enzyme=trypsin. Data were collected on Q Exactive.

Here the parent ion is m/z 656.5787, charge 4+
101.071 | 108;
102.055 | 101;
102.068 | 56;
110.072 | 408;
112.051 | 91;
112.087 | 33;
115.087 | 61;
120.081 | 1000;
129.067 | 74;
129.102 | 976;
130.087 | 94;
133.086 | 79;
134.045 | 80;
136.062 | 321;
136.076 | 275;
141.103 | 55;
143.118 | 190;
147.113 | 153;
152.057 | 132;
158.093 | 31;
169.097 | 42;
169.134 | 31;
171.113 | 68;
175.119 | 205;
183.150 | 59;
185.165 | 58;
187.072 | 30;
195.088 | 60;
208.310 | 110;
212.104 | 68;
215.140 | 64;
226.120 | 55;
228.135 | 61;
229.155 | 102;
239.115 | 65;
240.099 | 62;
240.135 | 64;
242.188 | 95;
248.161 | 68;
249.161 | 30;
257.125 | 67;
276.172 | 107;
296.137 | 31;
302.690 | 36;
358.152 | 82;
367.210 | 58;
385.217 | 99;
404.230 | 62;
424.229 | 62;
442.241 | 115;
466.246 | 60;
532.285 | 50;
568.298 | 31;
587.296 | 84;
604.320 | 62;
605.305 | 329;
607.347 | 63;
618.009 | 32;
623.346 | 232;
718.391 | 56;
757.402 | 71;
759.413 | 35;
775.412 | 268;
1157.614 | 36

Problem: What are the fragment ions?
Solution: Imm-F at 120.081; y1-H2O at 129.102; Imm-H at 110.072; y5 at 605.305; Imm-Y at 136.076; y7 at 775.412; int(GL-CO) at 143.118; y1 at 147.113; y4 at 442.241; Imm-Q at 101.071; b2 at 276.172; Imm-E at 102.055; y3 at 385.217; int(LK) at 242.188; y1-NH3 at 130.087; y5-H2O at 587.296; int(YGH) at 358.152; y7-H2O at 757.402; y2 at 248.161; int(GL) at 171.113; int(PN) at 212.104; int(QQ) at 257.125; int(HT) at 239.115; y6³⁺ at 240.135; b3 at 404.230; y4-H2O at 424.229; int(IN) at 228.135; int(GH) at 195.088; y3-H2O at 367.210; y6 at 718.391; b4 at 532.285; b6 at 759.413; int(GHT) at 296.137; int(GE) at 187.072

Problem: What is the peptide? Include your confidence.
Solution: FKQQINNGELKS[+79.9663]PNGLGIYGHTK - 99%

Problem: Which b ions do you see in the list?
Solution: b2, b3, b4 and b6.

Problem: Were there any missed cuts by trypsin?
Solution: Yes, 2: after K2 and K11.

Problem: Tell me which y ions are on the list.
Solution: y1, y2, y3, y4, y5, y6 and y7.

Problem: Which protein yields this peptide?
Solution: Rho GTPase activator Rga (NCU07688, V5INV2), residues 786 to 808.